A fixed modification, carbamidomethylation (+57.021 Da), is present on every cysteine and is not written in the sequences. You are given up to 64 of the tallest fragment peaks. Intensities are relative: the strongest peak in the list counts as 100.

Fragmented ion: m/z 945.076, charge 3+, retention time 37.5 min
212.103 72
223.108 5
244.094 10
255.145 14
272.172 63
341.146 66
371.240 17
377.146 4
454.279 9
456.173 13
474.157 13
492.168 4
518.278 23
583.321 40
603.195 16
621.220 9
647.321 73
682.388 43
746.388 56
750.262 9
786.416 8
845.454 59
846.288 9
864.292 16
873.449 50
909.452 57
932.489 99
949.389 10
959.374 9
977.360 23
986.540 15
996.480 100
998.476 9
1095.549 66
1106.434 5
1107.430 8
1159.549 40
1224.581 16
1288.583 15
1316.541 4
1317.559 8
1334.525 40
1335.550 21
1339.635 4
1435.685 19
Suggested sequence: FGGDDEEGGIELDPNEYSYVEM[Oxidation]VPR
Est. probability: 99%
Not ruled out: -
PTMs: oxidation on M22
Elemental formula: C122H177N29O47S
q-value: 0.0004
Precursor neutral mass: 2832.206 Da
Fragment ions:
272.17 → y2 +PR
371.24 → y3 +V
518.28 → y4 +M[Oxidation]
647.32 → y5 +E
746.39 → y6 +V
909.45 → y7 +Y
996.48 → y8 +S
1159.55 → y9 +Y
1288.58 → y10 +E
377.15 → b4
492.17 → b5 +D
621.22 → b6 +E
750.26 → b7 +E
864.29 → b9 +GG
1106.43 → b11 +IE
1334.53 → b13 +LD
255.15 → y2-NH3
454.28 → y4-CH4SO
583.32 → y5-CH4SO
682.39 → y6-CH4SO
845.45 → y7-CH4SO
932.49 → y8-CH4SO
1095.55 → y9-CH4SO
1435.69 → y12-CH4SO
474.16 → b5-H2O
603.20 → b6-H2O
846.29 → b9-H2O
959.37 → b10-H2O
1316.54 → b13-H2O
212.10 → internal PN
244.09 → internal NE
341.15 → internal PNE
456.17 → internal DPNE

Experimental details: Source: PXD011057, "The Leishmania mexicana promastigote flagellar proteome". Taxonomy: Leishmania mexicana MHOM/GT/2001/U1103. The study defines the protein composition of the Leishmania mexicana promastigote flagellum. Promastigotes were deflagellated by calcium shock and mechanical shearing; isolated flagella and deflagellated cell bodies were each split into detergent-soluble and detergent-insoluble fractions, and the four fractions were compared by label-free spectral index quantitation (SINQ) to find proteins enriched in each. The sample: run type: fraction series; time: promastigote stage; material: deflagellated cell bodies; extract: detergent-soluble (1% octylglucoside supernatant); fraction: gel slice 3. Proteins were proteolysed with trypsin. Run on Q Exactive.